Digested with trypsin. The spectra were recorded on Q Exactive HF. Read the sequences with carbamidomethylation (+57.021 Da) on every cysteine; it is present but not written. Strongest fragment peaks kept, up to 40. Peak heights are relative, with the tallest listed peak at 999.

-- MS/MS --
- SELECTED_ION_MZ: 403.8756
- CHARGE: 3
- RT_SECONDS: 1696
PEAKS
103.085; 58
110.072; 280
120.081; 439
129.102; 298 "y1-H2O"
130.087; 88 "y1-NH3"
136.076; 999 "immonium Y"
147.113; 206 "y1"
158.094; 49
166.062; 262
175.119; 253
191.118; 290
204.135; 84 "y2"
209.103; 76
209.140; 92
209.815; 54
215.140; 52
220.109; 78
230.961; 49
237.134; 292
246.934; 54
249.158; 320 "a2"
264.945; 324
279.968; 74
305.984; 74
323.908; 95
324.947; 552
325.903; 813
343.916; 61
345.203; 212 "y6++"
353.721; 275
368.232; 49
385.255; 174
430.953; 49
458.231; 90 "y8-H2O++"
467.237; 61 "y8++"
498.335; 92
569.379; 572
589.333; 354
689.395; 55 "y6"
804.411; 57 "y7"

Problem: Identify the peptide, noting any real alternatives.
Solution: YIEDERLSGK
Probability correct: 0.99